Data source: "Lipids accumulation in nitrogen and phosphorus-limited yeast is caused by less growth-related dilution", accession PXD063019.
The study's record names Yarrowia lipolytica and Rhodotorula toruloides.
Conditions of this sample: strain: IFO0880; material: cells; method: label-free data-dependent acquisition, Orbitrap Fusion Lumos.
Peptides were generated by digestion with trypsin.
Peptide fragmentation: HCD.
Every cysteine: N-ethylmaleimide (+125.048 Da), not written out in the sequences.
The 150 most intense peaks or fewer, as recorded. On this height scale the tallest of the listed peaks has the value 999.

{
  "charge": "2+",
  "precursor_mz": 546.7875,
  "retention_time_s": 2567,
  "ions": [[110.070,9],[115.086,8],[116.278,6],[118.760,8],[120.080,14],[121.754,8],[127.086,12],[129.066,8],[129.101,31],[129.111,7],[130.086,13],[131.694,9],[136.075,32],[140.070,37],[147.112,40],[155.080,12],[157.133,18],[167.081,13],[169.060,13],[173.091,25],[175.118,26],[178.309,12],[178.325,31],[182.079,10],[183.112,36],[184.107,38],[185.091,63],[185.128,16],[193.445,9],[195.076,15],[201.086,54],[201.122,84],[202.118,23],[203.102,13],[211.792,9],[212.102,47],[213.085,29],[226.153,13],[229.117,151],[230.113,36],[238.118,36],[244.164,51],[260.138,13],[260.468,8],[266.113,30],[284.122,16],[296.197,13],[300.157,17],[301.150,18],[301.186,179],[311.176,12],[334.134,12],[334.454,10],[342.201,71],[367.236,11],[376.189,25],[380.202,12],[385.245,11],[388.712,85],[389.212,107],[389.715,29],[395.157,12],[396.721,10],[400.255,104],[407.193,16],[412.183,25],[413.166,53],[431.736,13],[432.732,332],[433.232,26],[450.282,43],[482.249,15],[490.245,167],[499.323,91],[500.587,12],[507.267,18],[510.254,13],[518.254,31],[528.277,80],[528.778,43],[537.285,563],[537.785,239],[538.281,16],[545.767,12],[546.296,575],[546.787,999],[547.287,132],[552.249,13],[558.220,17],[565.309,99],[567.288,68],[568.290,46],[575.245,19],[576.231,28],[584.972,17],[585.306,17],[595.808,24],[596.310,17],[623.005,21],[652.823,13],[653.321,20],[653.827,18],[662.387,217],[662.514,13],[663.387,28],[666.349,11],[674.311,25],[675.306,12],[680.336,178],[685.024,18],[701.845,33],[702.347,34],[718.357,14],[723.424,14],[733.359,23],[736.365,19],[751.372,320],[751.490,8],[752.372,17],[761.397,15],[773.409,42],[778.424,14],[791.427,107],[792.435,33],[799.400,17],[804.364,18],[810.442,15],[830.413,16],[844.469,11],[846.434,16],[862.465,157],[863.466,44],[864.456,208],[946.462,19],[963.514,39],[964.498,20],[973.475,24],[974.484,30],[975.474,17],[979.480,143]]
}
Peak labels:
147.11	y1
450.28	y3
565.31	y4
680.34	y5
751.37	y6
376.19	y6++
864.46	y7
432.73	y7++
979.48	y8
490.25	y8++
229.12	b2
342.20	b3
799.40	b7
946.46	b8
129.10	y1-H2O
130.09	y1-NH3
733.36	y6-H2O
510.25	b5-H2O
201.12	a2
546.79	precursor++
300.16	int DLA
120.08	F immonium
433.23	y7++ 13C
547.29	precursor++ 13C
752.37	y6 13C
Possible sequences:
* LDLADDRFK [confident]
PTMs: none
Formula: C48H77N13O16
Calculated mass: 1091.5611 Da
Precursor mass error: -0.6 ppm
Intensity explained: 40%
Bond coverage: 8 of 8
Precursor neutral mass: 1091.560 Da